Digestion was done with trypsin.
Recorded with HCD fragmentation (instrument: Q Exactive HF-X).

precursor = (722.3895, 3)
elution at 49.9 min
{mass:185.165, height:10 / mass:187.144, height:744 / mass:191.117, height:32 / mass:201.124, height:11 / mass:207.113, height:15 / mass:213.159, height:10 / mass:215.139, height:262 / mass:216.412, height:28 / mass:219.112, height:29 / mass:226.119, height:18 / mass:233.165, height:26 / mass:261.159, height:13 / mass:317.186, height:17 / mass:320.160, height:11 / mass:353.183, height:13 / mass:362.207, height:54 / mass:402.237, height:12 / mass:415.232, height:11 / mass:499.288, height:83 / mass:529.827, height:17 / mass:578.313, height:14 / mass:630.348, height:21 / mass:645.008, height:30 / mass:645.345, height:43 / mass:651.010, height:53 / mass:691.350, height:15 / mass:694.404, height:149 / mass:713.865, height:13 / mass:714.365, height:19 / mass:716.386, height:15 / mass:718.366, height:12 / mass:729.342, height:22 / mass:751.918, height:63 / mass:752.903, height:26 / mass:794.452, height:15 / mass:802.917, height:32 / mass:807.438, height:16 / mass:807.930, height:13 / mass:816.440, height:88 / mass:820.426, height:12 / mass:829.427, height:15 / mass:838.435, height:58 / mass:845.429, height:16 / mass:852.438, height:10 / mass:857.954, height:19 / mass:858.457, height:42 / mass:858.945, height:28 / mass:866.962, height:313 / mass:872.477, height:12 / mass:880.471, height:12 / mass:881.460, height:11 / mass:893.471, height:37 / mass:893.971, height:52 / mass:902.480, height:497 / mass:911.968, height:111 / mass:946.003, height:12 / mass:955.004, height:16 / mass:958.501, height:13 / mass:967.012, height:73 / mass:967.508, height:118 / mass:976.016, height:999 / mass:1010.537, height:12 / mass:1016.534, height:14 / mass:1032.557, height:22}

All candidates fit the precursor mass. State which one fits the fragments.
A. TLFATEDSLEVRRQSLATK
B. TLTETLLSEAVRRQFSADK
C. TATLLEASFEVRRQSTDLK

Candidate A.

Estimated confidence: 99%
Annotation:
m/z 402.237: y_7(2+)
m/z 529.827: y_9(2+)
m/z 694.404: y_12(2+)
m/z 751.918: y_13(2+)
m/z 816.440: y_14(2+)
m/z 866.962: y_15(2+)
m/z 902.480: y_16(2+)
m/z 976.016: y_17(2+)
m/z 651.010: y_17(3+)
m/z 1032.557: y_18(2+)
m/z 215.139: b_2
m/z 362.207: b_3
m/z 630.348: y_6-NH3
m/z 807.438: y_14-H2O(2+)
m/z 807.930: y_14-NH3(2+)
m/z 857.954: y_15-H2O(2+)
m/z 858.457: y_15-NH3(2+)
m/z 893.471: y_16-H2O(2+)
m/z 893.971: y_16-NH3(2+)
m/z 967.012: y_17-H2O(2+)
m/z 967.508: y_17-NH3(2+)
m/z 415.232: b_4-H2O
m/z 187.144: a_2
m/z 716.386: precursor-H2O(3+)
m/z 191.117: internal-FA-CO
m/z 201.124: internal-SL
m/z 219.112: internal-FA
m/z 233.165: internal-LF-CO
m/z 261.159: internal-LF
m/z 320.160: internal-FAT